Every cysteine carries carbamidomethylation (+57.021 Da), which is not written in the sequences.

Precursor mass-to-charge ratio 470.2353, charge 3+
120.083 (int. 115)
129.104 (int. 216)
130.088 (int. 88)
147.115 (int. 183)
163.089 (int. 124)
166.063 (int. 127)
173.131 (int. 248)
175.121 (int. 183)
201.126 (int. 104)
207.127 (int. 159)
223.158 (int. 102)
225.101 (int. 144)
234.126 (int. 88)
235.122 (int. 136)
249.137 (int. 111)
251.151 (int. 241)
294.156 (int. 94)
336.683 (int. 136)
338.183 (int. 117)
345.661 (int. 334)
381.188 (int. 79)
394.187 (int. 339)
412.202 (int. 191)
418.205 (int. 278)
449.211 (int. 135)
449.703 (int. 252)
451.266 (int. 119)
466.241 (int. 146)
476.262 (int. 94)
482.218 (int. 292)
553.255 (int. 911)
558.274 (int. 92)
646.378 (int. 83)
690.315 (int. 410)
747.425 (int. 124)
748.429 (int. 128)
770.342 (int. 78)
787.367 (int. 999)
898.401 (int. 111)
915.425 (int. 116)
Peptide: (+43.01)-LHSLQPHACFR
Match confidence: high
Could also be: none found
Mods: carbamylation on the N-terminus
Precursor error: +0.8 ppm
Matched intensity: 65%
Marked peaks: {"175.121": "y1", "482.218": "y3", "553.255": "y4", "690.315": "y5", "345.661": "y5²⁺", "787.367": "y6", "394.187": "y6²⁺", "915.425": "y7", "558.274": "y9²⁺", "418.205": "y10³⁺", "294.156": "b2", "381.188": "b3", "770.342": "y6-NH3", "898.401": "y7-NH3", "449.703": "y7-NH3²⁺", "476.262": "b4-H2O", "129.104": "a1", "338.183": "int. HSL", "466.241": "int. HSLQ", "120.083": "imm(F)"}

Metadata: The sample analysed here came from Homo sapiens. Sample conditions: clinical group: histologically normal; time: adult; material: CD4+ T cells; extract: basic reversed-phase peptide fractionation; method: basic reversed-phase fractionation, LTQ Orbitrap Elite; fraction: 19. enzyme=trypsin. Peptide fragmentation: HCD.